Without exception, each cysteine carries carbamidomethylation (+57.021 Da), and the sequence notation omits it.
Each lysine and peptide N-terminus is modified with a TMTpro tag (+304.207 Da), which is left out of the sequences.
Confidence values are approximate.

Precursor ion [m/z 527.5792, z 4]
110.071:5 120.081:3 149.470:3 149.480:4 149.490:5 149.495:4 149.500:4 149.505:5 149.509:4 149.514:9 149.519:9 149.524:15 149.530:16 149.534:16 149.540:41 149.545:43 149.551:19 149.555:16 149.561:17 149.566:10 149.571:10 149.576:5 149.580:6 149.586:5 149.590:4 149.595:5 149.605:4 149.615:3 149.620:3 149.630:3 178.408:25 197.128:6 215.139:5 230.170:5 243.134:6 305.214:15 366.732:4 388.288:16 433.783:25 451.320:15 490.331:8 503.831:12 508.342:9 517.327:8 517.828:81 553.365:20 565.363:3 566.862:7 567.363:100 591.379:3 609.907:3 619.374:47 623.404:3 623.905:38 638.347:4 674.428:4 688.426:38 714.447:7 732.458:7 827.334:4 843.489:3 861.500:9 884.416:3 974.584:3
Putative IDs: {"KEPAVLELE(-18.01)GK": "90%"}
Error: +0.3 ppm
Matched intensity: 50%
Cleavages seen: 8 of 10
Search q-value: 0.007
From protein: Adenylyl cyclase-associated protein 1 (CAP1, Q01518)
Organism: Homo sapiens
Observed mass: 2106.288 Da
Order not fixed by the main ion series: K1-E2, P3-A4
Fragment ions: 451.32 = y1 +K, 508.34 = y2 +G, 619.37 = y3 +E(-18.01), 732.46 = y4 +L, 366.73 = y4++, 861.50 = y5 +E, 974.58 = y6 +L, 433.78 = b2++ +KE, 517.83 = b4++ +PA, 567.36 = b5++ +V, 623.91 = b6++ +L, 688.43 = b7++ +E, 490.33 = y2-H2O, 714.45 = y4-H2O, 843.49 = y5-H2O, 215.14 = internal LE-CO, 243.13 = internal LE, 305.21 = cleaved tag

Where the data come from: Sample from Homo sapiens. Experimental condition: strain: HCT116; material: cell lysate; extract: soluble fraction after 48-58 °C heat gradient; multiplexed treatments: water control, O-acetyl-ADP-ribose, ADP-ribose, nicotinamide, NAD, AMP (1 mM each). Digested with trypsin. Instrument: Orbitrap Fusion Lumos, HCD.